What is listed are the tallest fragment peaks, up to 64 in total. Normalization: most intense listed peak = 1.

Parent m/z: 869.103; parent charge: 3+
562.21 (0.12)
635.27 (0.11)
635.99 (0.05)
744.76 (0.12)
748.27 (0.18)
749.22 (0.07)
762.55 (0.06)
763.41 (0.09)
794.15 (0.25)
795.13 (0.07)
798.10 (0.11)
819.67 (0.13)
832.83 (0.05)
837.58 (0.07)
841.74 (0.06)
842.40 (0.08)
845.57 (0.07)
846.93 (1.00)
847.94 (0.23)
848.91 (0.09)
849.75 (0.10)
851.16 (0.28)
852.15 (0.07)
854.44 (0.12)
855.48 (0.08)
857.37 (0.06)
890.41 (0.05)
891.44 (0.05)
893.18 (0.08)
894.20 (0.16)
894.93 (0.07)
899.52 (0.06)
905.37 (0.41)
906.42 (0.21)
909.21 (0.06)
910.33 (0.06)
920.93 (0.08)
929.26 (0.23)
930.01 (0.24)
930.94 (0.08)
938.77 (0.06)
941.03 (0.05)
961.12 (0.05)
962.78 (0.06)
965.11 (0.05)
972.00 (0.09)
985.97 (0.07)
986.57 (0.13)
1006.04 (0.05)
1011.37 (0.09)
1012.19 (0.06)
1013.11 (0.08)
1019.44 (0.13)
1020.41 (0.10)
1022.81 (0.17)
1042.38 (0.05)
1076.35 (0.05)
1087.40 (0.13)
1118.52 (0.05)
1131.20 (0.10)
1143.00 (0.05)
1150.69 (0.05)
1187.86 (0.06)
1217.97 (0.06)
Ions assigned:
562.21: y6
748.27: y7
749.22: y7 13C
794.15: b13++
851.16: y16++
890.41: y9
894.20: b15++
905.37: b7
906.42: b7 13C
972.00: y18++
1019.44: y10
1020.41: y10 13C
1022.81: b17++
1118.52: y11
Matches:
  [TMT6plex]-AAGSFLEPTQQQVEAAWESGGGR: 0.90
Chemical formula: C110[13C]4H174N31[15N]O38; Intensity explained: 31%; Backbone bonds with an ion: 8 of 22; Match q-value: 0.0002; Protein: Protein phosphatase 1 regulatory subunit 3F (Ppp1r3f, Q9JIG4); Position in protein: 438-460; Organism: Mus musculus; Neutral mass: 2604.287 Da

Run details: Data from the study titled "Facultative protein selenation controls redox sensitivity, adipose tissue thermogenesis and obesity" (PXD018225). Species: Mus musculus. Proteolysis: trypsin. Instrument and fragmentation method: LTQ Orbitrap Velos, CID. Fragment m/z values are accurate only to about 0.5.